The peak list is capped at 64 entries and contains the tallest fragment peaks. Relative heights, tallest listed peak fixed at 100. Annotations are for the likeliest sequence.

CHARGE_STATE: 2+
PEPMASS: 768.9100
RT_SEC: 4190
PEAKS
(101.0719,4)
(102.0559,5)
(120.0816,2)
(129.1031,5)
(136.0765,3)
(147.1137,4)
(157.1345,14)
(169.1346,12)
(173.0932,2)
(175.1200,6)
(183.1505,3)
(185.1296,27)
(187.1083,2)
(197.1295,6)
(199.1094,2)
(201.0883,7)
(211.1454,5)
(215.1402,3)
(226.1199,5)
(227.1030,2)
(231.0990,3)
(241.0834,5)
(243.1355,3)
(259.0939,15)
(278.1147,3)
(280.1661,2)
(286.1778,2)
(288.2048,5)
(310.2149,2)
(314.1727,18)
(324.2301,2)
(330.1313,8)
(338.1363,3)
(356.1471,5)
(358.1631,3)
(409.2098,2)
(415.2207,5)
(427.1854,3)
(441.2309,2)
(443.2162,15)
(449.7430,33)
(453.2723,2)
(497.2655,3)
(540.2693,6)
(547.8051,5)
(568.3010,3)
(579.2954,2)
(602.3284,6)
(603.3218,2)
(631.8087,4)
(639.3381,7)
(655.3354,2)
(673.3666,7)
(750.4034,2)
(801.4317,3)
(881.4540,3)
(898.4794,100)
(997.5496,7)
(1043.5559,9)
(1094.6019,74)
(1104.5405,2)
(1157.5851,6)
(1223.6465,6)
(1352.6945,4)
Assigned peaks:
y1 175.1200
y2 288.2048
y5 602.3284
y6 673.3666
y7 801.4317
y8 898.4794
y8++ 449.7430
y9 997.5496
y10 1094.6019
y10++ 547.8051
y11 1223.6465
y12 1352.6945
b2 185.1296
b3 314.1727
b4 443.2162
b5 540.2693
b6 639.3381
y8-NH3 881.4540
y8-NH3++ 441.2309
y11-H2O++ 603.3218
a2 157.1345
a3 286.1778
a4 415.2207
PV-CO internal 169.1346
AE-CO internal 173.0932
PV internal 197.1295
EP-CO internal 199.1094
AE internal 201.0883
EL-CO internal 215.1402
PQ internal 226.1199
EP internal 227.1030
EE-CO internal 231.0990
EE-H2O internal 241.0834
EL internal 243.1355
EE internal 259.0939
AEE internal 330.1313
EEP-H2O internal 338.1363
EEP internal 356.1471
AEEP internal 427.1854
imm(Q) 101.0719
imm(E) 102.0559
First choice: LAEEPVPQAGQELR (very strong)
Modified residues: none
Precursor error: +7.2 ppm
Matched intensity: 86%
Bonds covered: 10 of 13
Protein's organism: Homo sapiens
Observed mass: 1535.805 Da
Order not fixed by the main ion series: L1-A2, G10-E12

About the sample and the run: The sample material stems from Homo sapiens. The sample: material: saliva; clinical group: healthy; fraction: 8. The spectra were recorded with HCD fragmentation.